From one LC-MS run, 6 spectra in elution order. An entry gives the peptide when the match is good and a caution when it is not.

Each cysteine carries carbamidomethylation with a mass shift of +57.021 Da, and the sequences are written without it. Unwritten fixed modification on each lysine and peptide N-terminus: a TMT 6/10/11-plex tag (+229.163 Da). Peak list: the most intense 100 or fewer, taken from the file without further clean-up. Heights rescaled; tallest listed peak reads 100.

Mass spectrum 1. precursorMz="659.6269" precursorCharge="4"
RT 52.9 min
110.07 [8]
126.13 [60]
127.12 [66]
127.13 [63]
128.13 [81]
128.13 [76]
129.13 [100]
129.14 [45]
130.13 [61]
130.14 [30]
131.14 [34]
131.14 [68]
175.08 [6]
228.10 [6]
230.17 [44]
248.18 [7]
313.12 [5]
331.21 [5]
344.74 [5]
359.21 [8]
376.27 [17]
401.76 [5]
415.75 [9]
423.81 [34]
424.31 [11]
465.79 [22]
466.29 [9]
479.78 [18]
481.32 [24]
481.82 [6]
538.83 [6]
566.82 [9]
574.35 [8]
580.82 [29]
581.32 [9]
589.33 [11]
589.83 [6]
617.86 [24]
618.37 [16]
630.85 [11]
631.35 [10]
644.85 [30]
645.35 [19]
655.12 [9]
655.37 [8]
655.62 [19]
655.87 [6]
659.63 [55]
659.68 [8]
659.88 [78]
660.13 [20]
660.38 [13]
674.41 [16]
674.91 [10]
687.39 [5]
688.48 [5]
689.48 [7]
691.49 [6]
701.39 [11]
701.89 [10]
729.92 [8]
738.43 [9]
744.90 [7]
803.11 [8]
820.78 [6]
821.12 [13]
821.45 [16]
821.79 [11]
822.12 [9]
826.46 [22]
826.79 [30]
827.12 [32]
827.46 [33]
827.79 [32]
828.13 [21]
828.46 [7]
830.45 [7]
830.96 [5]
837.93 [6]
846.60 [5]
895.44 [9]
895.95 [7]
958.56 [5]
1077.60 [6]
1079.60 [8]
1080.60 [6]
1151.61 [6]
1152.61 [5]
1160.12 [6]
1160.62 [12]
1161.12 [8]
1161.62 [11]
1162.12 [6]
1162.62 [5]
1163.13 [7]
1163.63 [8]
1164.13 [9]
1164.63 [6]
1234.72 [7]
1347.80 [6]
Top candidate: EKNQW[Oxidation]QLSADDLKK [probable, 90%]
PTMs: oxidation on W5; Error: -13.9 ppm; Intensity explained: 74%; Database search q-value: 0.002; Residues whose order the peaks leave open: K2-N3, L12-K13
Matched peaks: tag reporter 126.13; tag reporter 127.12; tag reporter 127.13; tag reporter 128.13; tag reporter 128.13; tag reporter 129.13; tag reporter 129.14; tag reporter 130.13; tag reporter 130.14; tag reporter 131.14; tag reporter 131.14; whole tag 230.17; a1+ 331.21; b1+ 359.21; y1+ 376.27; b3++ 415.75; y3++ 423.81; y3++ isotope 424.31; b4++ 479.78; y4++ 481.32; y4++ isotope 481.82; y5++ 538.83; y6++ 574.35; b5++ 580.82; b5++ isotope 581.32; y7++ 617.86; y7++ isotope 618.37; b6++ 644.85; b6++ isotope 645.35; precursor-H2O++++ 655.12; precursor-NH3++++ 655.37; precursor-NH3++++ isotope 655.62; precursor-NH3++++ 2nd isotope 655.87; precursor++++ 659.63; precursor++++ isotope 659.88; precursor++++ 2nd isotope 660.13; precursor++++ 3rd isotope 660.38; y8++ 674.41; y8++ isotope 674.91; b7++ 701.39; b7++ isotope 701.89; y9-NH3++ 729.92; y9++ 738.43; b8++ 744.90; b10++ 837.93; y3+ 846.60; b11++ 895.44; b11++ isotope 895.95; b4+ 958.56; b5+ 1160.62; b5+ isotope 1161.62; b5+ 2nd isotope 1162.62; y7+ 1234.72; y8+ 1347.80

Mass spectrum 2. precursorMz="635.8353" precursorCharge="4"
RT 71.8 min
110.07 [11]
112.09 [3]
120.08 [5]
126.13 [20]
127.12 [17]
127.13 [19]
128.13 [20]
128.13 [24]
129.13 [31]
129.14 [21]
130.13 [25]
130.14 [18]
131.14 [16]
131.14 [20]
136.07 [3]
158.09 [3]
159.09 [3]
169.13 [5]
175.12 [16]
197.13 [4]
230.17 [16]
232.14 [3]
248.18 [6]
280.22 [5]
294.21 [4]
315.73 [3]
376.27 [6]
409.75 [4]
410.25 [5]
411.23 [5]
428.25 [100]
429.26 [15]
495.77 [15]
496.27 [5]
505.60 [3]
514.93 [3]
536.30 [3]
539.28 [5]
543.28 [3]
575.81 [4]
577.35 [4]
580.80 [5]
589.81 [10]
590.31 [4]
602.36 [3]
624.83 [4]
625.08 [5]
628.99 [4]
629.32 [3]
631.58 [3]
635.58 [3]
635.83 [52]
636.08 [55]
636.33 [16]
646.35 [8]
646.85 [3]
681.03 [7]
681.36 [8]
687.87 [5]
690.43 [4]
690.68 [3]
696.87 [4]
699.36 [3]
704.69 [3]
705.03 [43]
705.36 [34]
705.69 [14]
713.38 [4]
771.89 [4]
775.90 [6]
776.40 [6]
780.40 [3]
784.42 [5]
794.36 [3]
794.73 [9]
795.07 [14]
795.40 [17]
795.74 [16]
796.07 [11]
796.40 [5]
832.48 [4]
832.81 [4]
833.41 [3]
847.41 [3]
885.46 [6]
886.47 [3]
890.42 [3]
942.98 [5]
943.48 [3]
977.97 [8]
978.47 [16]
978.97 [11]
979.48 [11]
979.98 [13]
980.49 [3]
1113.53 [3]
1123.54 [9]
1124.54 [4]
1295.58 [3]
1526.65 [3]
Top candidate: no confident match

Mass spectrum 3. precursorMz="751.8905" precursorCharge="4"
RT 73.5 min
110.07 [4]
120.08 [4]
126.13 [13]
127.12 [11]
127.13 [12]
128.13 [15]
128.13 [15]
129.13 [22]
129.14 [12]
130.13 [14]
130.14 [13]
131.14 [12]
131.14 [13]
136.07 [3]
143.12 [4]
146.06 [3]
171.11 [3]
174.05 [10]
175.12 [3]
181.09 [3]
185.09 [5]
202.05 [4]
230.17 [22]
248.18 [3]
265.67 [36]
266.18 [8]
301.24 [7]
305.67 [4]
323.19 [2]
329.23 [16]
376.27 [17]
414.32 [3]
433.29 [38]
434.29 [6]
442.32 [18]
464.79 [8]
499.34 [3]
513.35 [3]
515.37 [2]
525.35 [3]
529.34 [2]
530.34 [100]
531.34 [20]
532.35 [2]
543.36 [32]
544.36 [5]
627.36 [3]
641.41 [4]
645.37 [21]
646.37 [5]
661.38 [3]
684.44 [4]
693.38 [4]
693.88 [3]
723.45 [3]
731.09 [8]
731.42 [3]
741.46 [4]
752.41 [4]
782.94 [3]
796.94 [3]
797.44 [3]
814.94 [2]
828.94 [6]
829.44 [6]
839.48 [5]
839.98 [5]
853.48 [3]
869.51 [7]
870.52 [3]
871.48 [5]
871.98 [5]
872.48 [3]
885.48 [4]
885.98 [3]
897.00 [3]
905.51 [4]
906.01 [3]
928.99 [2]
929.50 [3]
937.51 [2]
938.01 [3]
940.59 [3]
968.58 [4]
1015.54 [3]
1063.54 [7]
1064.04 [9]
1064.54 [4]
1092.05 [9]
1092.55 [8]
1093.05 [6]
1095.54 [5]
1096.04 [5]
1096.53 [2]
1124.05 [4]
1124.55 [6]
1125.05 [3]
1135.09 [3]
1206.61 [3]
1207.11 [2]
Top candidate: VLTPTQVM[Oxidation]NRPSSISW[Dioxidation]DGLDPGK [probable, 85%]
PTMs: oxidation on M8 and dioxidation on W16; Error: -13.7 ppm; Intensity explained: 76%; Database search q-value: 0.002; Residues whose order the peaks leave open: P4-T5, M8-R10, P11-S13, W16-D17
Matched peaks: tag reporter 126.13; tag reporter 127.12; tag reporter 127.13; tag reporter 128.13; tag reporter 128.13; tag reporter 129.13; tag reporter 129.14; tag reporter 130.13; tag reporter 130.14; tag reporter 131.14; tag reporter 131.14; int(GL-CO) 143.12; int(GL) 171.11; int(PS) 185.09; whole tag 230.17; y3++ 265.67; y3++ isotope 266.18; a1+ 301.24; y4++ 323.19; b1+ 329.23; y1+ 376.27; a2+ 414.32; y2+ 433.29; y2+ isotope 434.29; b2+ 442.32; a3+ 515.37; b3-H2O+ 525.35; y3+ 530.34; y3+ isotope 531.34; y3+ 2nd isotope 532.35; b3+ 543.36; b3+ isotope 544.36; y4-H2O+ 627.36; y4+ 645.37; y4+ isotope 646.37; b10++ 693.38; b10++ isotope 693.88; b5-H2O+ 723.45; b5+ 741.46; b13++ 828.94; b13++ isotope 829.44; b6+ 869.51; b6+ isotope 870.52; b14++ 885.48; b14++ isotope 885.98; b15++ 928.99; b15++ isotope 929.50; a7+ 940.59; b7+ 968.58; b17++ 1095.54; b17++ isotope 1096.04; b17++ 2nd isotope 1096.53; b18++ 1124.05; b18++ isotope 1124.55; b18++ 2nd isotope 1125.05

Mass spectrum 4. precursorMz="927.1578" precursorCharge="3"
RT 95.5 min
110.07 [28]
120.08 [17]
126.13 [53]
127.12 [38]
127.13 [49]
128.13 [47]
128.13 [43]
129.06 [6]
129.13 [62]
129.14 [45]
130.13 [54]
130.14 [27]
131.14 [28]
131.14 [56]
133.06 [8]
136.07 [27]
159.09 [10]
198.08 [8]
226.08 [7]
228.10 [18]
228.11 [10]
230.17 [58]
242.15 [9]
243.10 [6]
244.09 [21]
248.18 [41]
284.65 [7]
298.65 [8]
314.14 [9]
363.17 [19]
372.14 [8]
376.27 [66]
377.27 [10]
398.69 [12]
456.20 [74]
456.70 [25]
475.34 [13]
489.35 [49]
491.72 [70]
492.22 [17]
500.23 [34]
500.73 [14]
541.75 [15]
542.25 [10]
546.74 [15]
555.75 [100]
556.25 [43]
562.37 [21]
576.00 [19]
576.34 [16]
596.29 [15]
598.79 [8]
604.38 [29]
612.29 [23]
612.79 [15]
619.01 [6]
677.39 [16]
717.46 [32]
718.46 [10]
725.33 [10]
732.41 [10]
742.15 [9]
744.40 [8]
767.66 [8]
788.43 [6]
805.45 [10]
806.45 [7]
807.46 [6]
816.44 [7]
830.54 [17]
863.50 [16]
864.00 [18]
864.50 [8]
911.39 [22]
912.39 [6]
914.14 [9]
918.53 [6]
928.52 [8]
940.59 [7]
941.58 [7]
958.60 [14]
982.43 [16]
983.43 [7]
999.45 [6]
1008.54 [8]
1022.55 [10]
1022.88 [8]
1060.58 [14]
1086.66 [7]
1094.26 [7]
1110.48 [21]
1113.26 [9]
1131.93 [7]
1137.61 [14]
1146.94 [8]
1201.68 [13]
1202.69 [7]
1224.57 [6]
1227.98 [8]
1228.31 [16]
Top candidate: N[Deamidated]GGHEADAQILELN[Deamidated]QQLLDLK [probable, 90%]
PTMs: deamidation on N1 and deamidation on N14; Error: -10.4 ppm; Intensity explained: 70%; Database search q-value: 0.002; Residues whose order the peaks leave open: N1-H4, L11-L13
Matched peaks: immonium H 110.07; tag reporter 126.13; tag reporter 127.12; tag reporter 127.13; tag reporter 128.13; tag reporter 128.13; tag reporter 129.13; tag reporter 129.14; tag reporter 130.13; tag reporter 130.14; tag reporter 131.14; tag reporter 131.14; whole tag 230.17; int(QI) 242.15; int(N[Deamidated]Q) 244.09; b4++ 298.65; b5++ 363.17; int(N[Deamidated]QQ) 372.14; y1+ 376.27; y1+ isotope 377.27; b6++ 398.69; b7++ 456.20; b7++ isotope 456.70; y2+ 489.35; b8++ 491.72; b8++ isotope 492.22; b9-H2O++ 546.74; b9++ 555.75; b9++ isotope 556.25; b4+ 596.29; y3+ 604.38; b10++ 612.29; b10++ isotope 612.79; y4+ 717.46; y4+ isotope 718.46; b5+ 725.33; y5+ 830.54; b7+ 911.39; b7+ isotope 912.39; y6-H2O+ 940.59; y6-NH3+ 941.58; y6+ 958.60; b8+ 982.43; b8+ isotope 983.43; y7+ 1086.66; b9+ 1110.48; y8+ 1201.68; y8+ isotope 1202.69

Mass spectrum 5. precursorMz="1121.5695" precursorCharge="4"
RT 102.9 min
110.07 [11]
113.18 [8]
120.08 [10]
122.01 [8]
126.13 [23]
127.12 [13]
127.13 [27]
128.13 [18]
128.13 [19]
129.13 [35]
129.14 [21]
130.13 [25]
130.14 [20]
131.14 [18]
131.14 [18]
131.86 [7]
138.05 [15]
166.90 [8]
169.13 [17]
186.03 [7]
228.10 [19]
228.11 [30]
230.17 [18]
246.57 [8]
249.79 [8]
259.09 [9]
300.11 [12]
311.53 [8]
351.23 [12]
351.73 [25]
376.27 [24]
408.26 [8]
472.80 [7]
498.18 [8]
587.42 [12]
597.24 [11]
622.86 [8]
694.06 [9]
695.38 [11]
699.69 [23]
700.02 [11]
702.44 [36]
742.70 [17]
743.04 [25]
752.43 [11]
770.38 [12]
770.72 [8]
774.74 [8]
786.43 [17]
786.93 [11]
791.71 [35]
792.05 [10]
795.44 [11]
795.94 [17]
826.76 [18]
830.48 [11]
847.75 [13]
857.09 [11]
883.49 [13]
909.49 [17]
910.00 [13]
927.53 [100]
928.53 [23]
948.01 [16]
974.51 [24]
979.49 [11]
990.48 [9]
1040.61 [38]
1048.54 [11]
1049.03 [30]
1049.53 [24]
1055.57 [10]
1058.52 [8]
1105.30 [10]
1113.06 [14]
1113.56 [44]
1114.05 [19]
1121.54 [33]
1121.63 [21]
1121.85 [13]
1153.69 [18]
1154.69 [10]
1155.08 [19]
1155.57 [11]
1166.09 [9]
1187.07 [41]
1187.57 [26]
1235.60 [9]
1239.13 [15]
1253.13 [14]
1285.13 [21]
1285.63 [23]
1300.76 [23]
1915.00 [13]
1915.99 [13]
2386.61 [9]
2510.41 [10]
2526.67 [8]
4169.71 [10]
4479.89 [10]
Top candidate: KN[Deamidated]SKQTSSSEESDEM[Oxidation]PVPDSESVFIIPGSVLLWR [probable, 90%]
PTMs: deamidation on N2 and oxidation on M15; Error: -13.3 ppm; Intensity explained: 59%; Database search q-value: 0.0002; Residues whose order the peaks leave open: S3-E10, S12-D13, P18-V23, G28-R34
Matched peaks: immonium F 120.08; tag reporter 126.13; tag reporter 127.12; tag reporter 127.13; tag reporter 128.13; tag reporter 128.13; tag reporter 129.13; tag reporter 129.14; tag reporter 130.13; tag reporter 130.14; tag reporter 131.14; tag reporter 131.14; whole tag 230.17; int(EE) 259.09; int(PDS) 300.11; b2++ 351.73; b1+ 587.42; b13+++ 699.69; b13+++ isotope 700.02; b2+ 702.44; b14+++ 742.70; b14+++ isotope 743.04; b15+++ 791.71; b15+++ isotope 792.05; y7+ 830.48; b17+++ 857.09; b10++ 883.49; y8+ 927.53; y8+ isotope 928.53; b11++ 948.01; y9+ 1040.61; b13++ 1049.03; b13++ isotope 1049.53; b14++ 1113.56; b14++ isotope 1114.05; y10+ 1153.69; y10+ isotope 1154.69; b15++ 1187.07; b15++ isotope 1187.57; b16++ 1235.60; b17++ 1285.13; b17++ isotope 1285.63; y11+ 1300.76; y17+ 1915.00; y17+ isotope 1915.99

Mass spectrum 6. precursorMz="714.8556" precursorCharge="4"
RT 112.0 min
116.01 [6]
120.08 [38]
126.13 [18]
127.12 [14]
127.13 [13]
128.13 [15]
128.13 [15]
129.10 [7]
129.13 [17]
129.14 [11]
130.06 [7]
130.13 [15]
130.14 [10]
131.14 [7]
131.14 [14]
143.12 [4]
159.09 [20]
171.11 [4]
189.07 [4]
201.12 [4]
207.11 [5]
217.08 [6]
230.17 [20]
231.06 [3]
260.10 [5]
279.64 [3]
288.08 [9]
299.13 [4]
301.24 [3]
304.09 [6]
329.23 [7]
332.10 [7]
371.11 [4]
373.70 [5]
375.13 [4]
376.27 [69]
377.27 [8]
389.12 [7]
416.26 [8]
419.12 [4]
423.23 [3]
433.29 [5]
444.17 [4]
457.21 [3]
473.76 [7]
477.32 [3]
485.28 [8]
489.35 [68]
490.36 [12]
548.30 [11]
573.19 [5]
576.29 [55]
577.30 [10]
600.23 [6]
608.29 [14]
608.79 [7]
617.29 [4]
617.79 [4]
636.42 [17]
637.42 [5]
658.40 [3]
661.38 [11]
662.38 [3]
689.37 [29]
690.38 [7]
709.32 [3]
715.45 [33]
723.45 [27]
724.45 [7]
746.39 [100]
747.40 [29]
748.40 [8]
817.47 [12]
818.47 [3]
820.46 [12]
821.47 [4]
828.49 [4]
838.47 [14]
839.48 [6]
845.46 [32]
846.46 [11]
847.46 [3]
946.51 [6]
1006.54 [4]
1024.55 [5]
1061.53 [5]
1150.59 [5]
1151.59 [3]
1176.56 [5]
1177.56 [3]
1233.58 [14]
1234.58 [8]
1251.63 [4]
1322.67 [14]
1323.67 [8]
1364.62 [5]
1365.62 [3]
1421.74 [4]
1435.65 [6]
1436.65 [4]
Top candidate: VSCLGVTDDGMAVATGS[Dehydrated]WDSFLK [uncertain, 60%] / VSCLGVTDDGMAVAT[Dehydrated]GSWDSFLK [outside chance, 25%]
Positional isomers that this scan does not fully resolve.
Matched peaks (best match): immonium F 120.08; tag reporter 126.13; tag reporter 127.12; tag reporter 127.13; tag reporter 128.13; tag reporter 128.13; tag reporter 129.13; tag reporter 129.14; tag reporter 130.13; tag reporter 130.14; tag reporter 131.14; tag reporter 131.14; int(LG-CO) 143.12; immonium W 159.09; int(LG) 171.11; int(GM) 189.07; int(VT) 201.12; int(TD) 217.08; whole tag 230.17; int(DD) 231.06; int(GMA) 260.10; int(DDG) 288.08; int(ATGS[Dehydrated]) 299.13; a1+ 301.24; int(DGM) 304.09; b1+ 329.23; int(TDD) 332.10; int(DGMA) 375.13; y1+ 376.27; y1+ isotope 377.27; int(TDDG) 389.12; b2+ 416.26; int(DDGM) 419.12; y2+ 489.35; y2+ isotope 490.36; a3+ 548.30; b3+ 576.29; b3+ isotope 577.30; y3+ 636.42; y3+ isotope 637.42; a4+ 661.38; a4+ isotope 662.38; b4+ 689.37; b4+ isotope 690.38; y4+ 723.45; y4+ isotope 724.45; b5+ 746.39; b5+ isotope 747.40; b5+ 2nd isotope 748.40; a6+ 817.47; a6+ isotope 818.47; y5-H2O+ 820.46; y5-H2O+ isotope 821.47; y5+ 838.47; y5+ isotope 839.48; b6+ 845.46; b6+ isotope 846.46; b6+ 2nd isotope 847.46; b7+ 946.51; y6-H2O+ 1006.54; y6+ 1024.55; b8+ 1061.53; y8+ 1150.59; y8+ isotope 1151.59; b9+ 1176.56; b9+ isotope 1177.56; b10+ 1233.58; b10+ isotope 1234.58; y9+ 1251.63; y10+ 1322.67; y10+ isotope 1323.67; b11+ 1364.62; b11+ isotope 1365.62; y11+ 1421.74; b12+ 1435.65; b12+ isotope 1436.65

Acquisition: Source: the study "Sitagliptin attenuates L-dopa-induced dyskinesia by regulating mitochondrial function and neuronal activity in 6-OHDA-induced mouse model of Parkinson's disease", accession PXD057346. Sample origin: Mus musculus. Conditions of this sample: run type: fraction series; material: striatum; mixed conditions: vehicle + L-dopa and sitagliptin + L-dopa; fraction: fraction 09. The protease used was trypsin. Measured on Orbitrap Exploris 240 (HCD).